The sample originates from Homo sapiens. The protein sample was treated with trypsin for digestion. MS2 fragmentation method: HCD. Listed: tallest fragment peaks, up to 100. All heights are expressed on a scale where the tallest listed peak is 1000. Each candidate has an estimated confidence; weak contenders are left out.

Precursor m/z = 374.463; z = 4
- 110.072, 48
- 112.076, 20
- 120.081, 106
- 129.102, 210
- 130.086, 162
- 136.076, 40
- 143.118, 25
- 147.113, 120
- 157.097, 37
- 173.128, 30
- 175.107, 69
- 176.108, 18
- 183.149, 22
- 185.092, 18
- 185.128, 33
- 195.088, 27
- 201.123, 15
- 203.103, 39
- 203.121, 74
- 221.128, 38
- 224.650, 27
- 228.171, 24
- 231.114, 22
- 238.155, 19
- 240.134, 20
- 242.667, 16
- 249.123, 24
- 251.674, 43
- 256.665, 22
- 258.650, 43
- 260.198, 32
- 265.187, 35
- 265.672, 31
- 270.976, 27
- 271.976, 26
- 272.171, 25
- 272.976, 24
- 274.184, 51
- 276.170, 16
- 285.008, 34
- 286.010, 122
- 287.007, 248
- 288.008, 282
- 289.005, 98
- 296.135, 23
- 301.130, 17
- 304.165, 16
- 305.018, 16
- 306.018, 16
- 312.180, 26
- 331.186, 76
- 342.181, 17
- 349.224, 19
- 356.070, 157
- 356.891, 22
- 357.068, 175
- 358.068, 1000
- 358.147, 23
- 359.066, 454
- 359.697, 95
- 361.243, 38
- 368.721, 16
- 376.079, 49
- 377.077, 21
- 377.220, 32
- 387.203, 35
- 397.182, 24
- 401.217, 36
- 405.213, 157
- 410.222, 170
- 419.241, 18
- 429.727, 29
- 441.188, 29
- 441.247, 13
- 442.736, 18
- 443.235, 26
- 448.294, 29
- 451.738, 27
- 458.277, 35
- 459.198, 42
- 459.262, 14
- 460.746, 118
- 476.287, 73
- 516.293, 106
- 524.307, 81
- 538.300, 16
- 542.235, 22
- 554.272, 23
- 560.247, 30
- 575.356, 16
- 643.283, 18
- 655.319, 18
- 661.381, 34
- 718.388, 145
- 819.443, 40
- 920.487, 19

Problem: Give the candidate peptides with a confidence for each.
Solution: VKFTVTTGHYTIK
Assignment confidence: 99%

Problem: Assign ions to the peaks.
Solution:
147.113  y1
260.198  y2
361.243  y3
524.307  y4
331.186  y5++
221.128  y5+++
718.388  y6
359.697  y6++
240.134  y6+++
819.443  y7
410.222  y7++
920.487  y8
460.746  y8++
228.171  b2
476.287  b4
575.356  b5
129.102  y1-H2O
130.086  y1-NH3
401.217  y7-H2O++
451.738  y8-H2O++
458.277  b4-H2O
459.262  b4-NH3
448.294  a4
296.135  internal-TGH
377.220  internal-KFT
397.182  internal-TTGH
459.198  internal-TGHY
110.072  imm H
120.081  imm F
136.076  imm Y

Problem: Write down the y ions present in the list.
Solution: y1, y2, y3, y4, y5, y6, y7 and y8.